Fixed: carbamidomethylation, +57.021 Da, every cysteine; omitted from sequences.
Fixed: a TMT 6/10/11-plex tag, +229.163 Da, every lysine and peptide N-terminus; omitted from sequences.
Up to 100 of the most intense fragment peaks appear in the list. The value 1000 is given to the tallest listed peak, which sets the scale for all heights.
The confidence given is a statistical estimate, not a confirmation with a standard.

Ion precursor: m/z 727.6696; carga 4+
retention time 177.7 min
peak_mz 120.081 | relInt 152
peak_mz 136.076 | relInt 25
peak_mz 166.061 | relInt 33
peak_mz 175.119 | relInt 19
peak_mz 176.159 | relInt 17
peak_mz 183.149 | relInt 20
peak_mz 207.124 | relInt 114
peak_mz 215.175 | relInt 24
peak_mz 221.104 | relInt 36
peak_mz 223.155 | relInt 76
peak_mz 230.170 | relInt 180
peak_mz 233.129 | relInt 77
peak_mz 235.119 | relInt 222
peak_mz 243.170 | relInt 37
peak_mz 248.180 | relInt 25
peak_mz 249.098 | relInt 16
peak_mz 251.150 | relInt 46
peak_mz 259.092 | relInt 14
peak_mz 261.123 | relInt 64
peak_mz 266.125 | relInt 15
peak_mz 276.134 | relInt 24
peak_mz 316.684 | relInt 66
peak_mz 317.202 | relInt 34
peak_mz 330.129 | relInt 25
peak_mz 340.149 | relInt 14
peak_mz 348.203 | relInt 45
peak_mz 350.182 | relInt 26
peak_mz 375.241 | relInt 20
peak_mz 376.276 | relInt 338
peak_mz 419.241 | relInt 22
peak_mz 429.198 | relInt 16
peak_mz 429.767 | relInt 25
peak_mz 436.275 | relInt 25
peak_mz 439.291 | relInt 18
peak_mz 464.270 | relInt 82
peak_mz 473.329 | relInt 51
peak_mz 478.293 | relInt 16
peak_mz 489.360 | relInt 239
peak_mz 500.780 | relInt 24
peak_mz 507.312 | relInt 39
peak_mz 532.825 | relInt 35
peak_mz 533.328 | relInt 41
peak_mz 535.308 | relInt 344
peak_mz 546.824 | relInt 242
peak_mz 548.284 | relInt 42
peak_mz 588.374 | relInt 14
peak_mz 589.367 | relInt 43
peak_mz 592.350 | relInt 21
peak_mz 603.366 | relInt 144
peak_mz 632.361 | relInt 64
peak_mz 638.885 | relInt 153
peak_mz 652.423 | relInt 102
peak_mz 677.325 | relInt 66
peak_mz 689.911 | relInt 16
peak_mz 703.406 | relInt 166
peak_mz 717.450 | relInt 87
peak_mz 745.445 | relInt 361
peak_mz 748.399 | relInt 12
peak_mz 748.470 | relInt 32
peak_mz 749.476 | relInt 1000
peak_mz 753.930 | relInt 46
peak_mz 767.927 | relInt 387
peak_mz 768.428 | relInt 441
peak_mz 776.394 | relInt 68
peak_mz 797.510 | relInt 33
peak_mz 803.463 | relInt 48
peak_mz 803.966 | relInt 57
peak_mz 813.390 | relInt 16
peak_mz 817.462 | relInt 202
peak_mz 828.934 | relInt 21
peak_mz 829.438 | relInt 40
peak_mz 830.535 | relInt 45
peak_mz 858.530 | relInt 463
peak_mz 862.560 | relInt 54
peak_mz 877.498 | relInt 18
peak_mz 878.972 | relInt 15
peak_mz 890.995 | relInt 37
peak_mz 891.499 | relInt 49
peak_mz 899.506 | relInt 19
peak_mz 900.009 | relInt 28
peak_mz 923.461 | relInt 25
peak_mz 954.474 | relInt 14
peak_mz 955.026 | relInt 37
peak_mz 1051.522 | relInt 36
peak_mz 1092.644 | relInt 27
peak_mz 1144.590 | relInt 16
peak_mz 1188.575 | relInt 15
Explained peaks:
- 120.081: imm(F)
- 136.076: imm(Y)
- 207.124: int PH-CO
- 223.155: int HL-CO
- 230.170: cleaved tag
- 233.129: int PY-CO
- 235.119: int PH
- 251.150: int HL
- 259.092: int EE
- 261.123: int PY
- 266.125: int QH
- 276.134: int FQ
- 317.202: b1
- 330.129: int AEE
- 348.203: int LPH
- 375.241: y4²⁺
- 376.276: y1
- 419.241: int PHLA
- 429.198: int AEEV
- 436.275: a2
- 464.270: b2
- 489.360: y2
- 507.312: a3
- 535.308: b3
- 546.824: b8²⁺
- 548.284: int PHLAE
- 603.366: b9²⁺
- 632.361: b4
- 638.885: b10²⁺
- 652.423: y3
- 677.325: int PHLAEE
- 703.406: b11²⁺
- 717.450: a5
- 745.445: b5
- 749.476: y4
- 767.927: b12²⁺
- 768.428: b12²⁺+i
- 817.462: b13²⁺
- 830.535: a6
- 858.530: b6
- 862.560: y5
- 890.995: b14²⁺
- 891.499: b14²⁺+i
- 899.506: y13-H2O²⁺
- 900.009: y13-NH3²⁺
- 955.026: b15²⁺
- 1092.644: b8
Best hit: SFAPILPHLAEEVFQHIPYIK
Chance of being right: 99%
Mods: only the fixed ones
Molecular formula: C135[13C]8H217N29[15N]2O33
Error: +1.0 ppm
Backbone bonds with an ion: 19 of 20
Protein match: Isoleucine--tRNA ligase, mitochondrial (IARS2, Q9NSE4)
Protein positions: 833-853
Measured neutral mass: 2906.649 Da
Order taken from the database: P7-H8

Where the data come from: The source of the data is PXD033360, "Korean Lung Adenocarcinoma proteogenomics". The sample was taken from Homo sapiens. The sample: material: lung tissue; clinical group: never-smoker lung adenocarcinoma without EGFR or ALK alteration; extract: tryptic peptides, high-pH reversed-phase fraction, global proteome; fraction: 4. Peptides were generated by digestion with trypsin. Instrument and fragmentation method: Q Exactive, HCD.